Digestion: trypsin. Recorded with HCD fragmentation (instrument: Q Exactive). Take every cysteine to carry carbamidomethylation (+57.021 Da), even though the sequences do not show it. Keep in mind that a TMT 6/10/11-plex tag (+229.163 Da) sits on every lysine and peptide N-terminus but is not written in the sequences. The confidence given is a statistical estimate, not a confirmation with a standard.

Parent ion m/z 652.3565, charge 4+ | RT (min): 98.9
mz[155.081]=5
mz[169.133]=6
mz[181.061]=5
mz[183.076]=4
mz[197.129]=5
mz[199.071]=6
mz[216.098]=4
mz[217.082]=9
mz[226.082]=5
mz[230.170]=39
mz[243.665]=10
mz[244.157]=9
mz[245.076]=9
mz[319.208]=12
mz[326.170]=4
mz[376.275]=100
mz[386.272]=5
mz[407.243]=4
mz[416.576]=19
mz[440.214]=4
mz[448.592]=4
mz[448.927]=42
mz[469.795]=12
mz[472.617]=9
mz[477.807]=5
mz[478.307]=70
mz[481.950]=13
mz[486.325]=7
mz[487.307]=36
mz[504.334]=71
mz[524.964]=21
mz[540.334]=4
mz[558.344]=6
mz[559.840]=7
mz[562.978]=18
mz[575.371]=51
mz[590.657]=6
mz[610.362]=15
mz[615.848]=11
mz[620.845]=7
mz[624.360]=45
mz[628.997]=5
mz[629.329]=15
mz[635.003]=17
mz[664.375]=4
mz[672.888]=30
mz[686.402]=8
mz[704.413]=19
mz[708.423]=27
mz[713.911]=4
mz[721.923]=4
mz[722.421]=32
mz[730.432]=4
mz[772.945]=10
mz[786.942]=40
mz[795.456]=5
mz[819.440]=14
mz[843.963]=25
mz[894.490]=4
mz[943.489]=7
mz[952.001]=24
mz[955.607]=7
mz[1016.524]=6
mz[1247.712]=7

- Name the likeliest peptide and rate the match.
  RKPDYEPVENTDEAQK
Posterior probability: 99%

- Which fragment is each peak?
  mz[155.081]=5 [?]
mz[169.133]=6 [internal PV-CO]
mz[181.061]=5 [?]
mz[183.076]=4 [?]
mz[197.129]=5 [internal PV]
mz[199.071]=6 [internal TD-H2O]
mz[216.098]=4 [internal NT]
mz[217.082]=9 [internal TD]
mz[226.082]=5 [?]
mz[230.170]=39 [tag ion]
mz[243.665]=10 [?]
mz[244.157]=9 [y2-NH3^2]
mz[245.076]=9 [internal DE]
mz[319.208]=12 [b4^3]
mz[326.170]=4 [internal EPV]
mz[376.275]=100 [y1]
mz[386.272]=5 [b1]
mz[407.243]=4 [?]
mz[416.576]=19 [b6^3]
mz[440.214]=4 [internal PVEN]
mz[448.592]=4 [?]
mz[448.927]=42 [b7^3]
mz[469.795]=12 [b4-NH3^2]
mz[472.617]=9 [?]
mz[477.807]=5 [?]
mz[478.307]=70 [b4^2]
mz[481.950]=13 [b8^3]
mz[486.325]=7 [y2-H2O]
mz[487.307]=36 [y2-NH3]
mz[504.334]=71 [y2]
mz[524.964]=21 [b9^3]
mz[540.334]=4 [?]
mz[558.344]=6 [y3-NH3]
mz[559.840]=7 [b5^2]
mz[562.978]=18 [b10^3]
mz[575.371]=51 [y3]
mz[590.657]=6 [?]
mz[610.362]=15 [?]
mz[615.848]=11 [b6-NH3^2]
mz[620.845]=7 [?]
mz[624.360]=45 [b6^2]
mz[628.997]=5 [?]
mz[629.329]=15 [?]
mz[635.003]=17 [b12^3]
mz[664.375]=4 [b7-NH3^2]
mz[672.888]=30 [b7^2]
mz[686.402]=8 [y4-H2O]
mz[704.413]=19 [y4]
mz[708.423]=27 [?]
mz[713.911]=4 [b8-NH3^2]
mz[721.923]=4 [?]
mz[722.421]=32 [b8^2]
mz[730.432]=4 [?]
mz[772.945]=10 [?]
mz[786.942]=40 [b9^2]
mz[795.456]=5 [?]
mz[819.440]=14 [y5]
mz[843.963]=25 [b10^2]
mz[894.490]=4 [b11^2]
mz[943.489]=7 [b12-NH3^2]
mz[952.001]=24 [b12^2]
mz[955.607]=7 [b4]
mz[1016.524]=6 [b13^2]
mz[1247.712]=7 [b6]

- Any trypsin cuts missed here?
  1; cleavage was missed after R1.

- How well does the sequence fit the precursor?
  +0.5 ppm, based on a calculated m/z of 652.3562.